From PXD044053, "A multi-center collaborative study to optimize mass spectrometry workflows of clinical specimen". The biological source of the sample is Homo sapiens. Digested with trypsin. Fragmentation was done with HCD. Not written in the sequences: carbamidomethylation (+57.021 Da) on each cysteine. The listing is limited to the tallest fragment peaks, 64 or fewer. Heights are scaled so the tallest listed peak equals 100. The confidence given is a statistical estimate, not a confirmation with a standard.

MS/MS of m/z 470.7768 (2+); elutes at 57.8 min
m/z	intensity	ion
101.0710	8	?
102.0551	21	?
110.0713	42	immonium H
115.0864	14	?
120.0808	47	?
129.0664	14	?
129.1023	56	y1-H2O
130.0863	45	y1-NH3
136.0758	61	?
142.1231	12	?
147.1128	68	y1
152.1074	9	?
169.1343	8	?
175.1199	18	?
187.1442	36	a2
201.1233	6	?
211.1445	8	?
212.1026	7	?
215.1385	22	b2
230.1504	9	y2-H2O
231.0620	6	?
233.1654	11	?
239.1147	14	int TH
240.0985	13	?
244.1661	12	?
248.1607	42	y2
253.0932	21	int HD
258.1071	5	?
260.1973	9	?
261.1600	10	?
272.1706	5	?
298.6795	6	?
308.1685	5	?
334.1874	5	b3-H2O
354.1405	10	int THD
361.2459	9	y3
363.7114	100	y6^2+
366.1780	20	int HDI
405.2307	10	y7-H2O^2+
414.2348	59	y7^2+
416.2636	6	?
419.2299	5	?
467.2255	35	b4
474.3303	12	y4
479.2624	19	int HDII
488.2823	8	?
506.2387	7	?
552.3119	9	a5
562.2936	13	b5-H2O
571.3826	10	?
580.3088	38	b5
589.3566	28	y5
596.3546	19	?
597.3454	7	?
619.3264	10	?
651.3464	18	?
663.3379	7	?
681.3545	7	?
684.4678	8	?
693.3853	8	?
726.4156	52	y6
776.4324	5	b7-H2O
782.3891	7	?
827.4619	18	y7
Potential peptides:
1) LTHDIITK | near certain
Mods: none
Theoretical neutral mass: 939.5389 Da
Mass error: +0.1 ppm
Matched intensity: 64%
Cleavages seen: 7 of 7
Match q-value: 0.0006
Neutral mass: 939.539 Da
Specificity: one end was not made by the enzyme